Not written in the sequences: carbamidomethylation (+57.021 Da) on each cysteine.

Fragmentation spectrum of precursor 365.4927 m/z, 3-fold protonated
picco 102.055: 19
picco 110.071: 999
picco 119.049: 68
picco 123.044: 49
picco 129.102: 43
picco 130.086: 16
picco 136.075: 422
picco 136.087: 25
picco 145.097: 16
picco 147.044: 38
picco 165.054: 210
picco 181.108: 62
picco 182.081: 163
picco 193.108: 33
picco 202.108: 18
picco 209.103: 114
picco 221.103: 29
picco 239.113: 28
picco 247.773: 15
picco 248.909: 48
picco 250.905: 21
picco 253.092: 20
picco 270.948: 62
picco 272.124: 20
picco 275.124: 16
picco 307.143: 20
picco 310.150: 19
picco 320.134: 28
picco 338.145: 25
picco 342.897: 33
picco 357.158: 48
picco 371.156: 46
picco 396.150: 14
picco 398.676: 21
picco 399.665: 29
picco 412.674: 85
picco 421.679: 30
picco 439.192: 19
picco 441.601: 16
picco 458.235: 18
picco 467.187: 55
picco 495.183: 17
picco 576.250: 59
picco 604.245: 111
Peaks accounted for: 182.081 is y1+ +Y, 209.103 is b2+ +HA, 338.145 is b3+ +E, 467.187 is b4+ +E, 604.245 is b5+ +H, 371.156 is b6++ +H, 421.679 is b7++ +T, 320.134 is b3-H2O+, 412.674 is b7-H2O++, 181.108 is a2+, 310.150 is a3+, 439.192 is a4+, 576.250 is a5+, 221.103 is int. HT-H2O, 239.113 is int. HT, 275.124 is int. HH, 396.150 is int. EEH, 102.055 is imm E, 110.071 is imm H, 136.075 is imm Y
Top hit: HAEEHHTAY, very strong, 99%
Formula: C47H63N15O16 | Theoretical neutral mass: 1093.4577 Da | Precursor error: -1.3 ppm | Share of listed intensity explained: 72% | Cleavages seen: 7 of 8 | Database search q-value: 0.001 | From protein: Murinoglobulin-1 (Mug1, Q03626) | Protein positions: 439-447 | Protein's organism: Rattus norvegicus | Measured neutral mass: 1093.456 Da | Residues the ladder does not order: H1-A2

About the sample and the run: Source organism: Rattus norvegicus. The digesting enzyme was trypsin.